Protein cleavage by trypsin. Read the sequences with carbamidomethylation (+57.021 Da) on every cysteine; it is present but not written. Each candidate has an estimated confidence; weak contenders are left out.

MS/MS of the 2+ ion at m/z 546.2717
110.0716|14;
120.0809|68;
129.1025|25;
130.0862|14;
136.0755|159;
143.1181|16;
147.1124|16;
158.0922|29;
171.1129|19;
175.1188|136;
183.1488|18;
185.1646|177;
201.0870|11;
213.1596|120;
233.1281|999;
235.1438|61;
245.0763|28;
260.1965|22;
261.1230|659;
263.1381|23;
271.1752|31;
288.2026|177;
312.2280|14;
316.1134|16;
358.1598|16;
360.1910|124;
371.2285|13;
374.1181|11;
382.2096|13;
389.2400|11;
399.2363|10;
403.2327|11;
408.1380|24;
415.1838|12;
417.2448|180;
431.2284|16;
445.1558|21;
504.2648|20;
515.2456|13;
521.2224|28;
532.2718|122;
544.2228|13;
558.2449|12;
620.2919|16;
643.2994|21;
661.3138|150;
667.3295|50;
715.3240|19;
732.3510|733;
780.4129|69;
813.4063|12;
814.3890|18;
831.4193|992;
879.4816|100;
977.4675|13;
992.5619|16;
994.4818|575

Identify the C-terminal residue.
Arginine (R).

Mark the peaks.
175.1188 -> y1 +R | 288.2026 -> y2 +L | 417.2448 -> y3 +E | 532.2718 -> y4 +D | 661.3138 -> y5 +E | 732.3510 -> y6 +A | 831.4193 -> y7 +V | 994.4818 -> y8 +Y | 261.1230 -> b2 +PY | 360.1910 -> b3 +V | 431.2284 -> b4 +A | 158.0922 -> y1-NH3 | 271.1752 -> y2-NH3 | 399.2363 -> y3-H2O | 515.2456 -> y4-NH3 | 643.2994 -> y5-H2O | 715.3240 -> y6-NH3 | 813.4063 -> y7-H2O | 814.3890 -> y7-NH3 | 233.1281 -> a2 | 403.2327 -> a4 | 143.1181 -> int. VA-CO | 171.1129 -> int. VA | 201.0870 -> int. AE | 235.1438 -> int. YV-CO | 245.0763 -> int. ED | 263.1381 -> int. YV | 316.1134 -> int. AED | 358.1598 -> int. DEL | 374.1181 -> int. EDE | 415.1838 -> int. VAED | 445.1558 -> int. AEDE | 136.0755 -> Imm-Y

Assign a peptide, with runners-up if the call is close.
PYVAEDELR
Posterior probability: 99%

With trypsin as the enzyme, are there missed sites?
None.